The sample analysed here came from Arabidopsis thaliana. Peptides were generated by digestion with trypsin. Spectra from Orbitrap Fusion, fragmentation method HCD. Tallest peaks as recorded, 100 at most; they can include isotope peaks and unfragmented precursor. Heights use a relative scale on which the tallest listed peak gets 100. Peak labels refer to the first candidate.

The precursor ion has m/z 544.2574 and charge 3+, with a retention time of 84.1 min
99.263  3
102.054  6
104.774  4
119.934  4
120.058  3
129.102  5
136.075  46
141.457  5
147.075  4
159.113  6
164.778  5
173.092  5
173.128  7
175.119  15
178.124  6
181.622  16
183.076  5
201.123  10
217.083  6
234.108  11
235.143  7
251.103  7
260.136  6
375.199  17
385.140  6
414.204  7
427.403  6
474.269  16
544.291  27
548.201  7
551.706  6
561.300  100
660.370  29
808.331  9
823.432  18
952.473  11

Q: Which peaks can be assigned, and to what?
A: y5 (561.300), imm. Y (136.075), y6 (660.370), y7 (823.432), y3 (375.199), y4 (474.269), y1 (175.119), y8 (952.473), b7 (808.331), SY internal (251.103), b5-H2O (548.201), b4-H2O (385.140), a1 (102.054), a2 (173.092), b2-H2O (183.076)

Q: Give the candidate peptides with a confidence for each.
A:
  EADSYIEYVSVAER, 0.99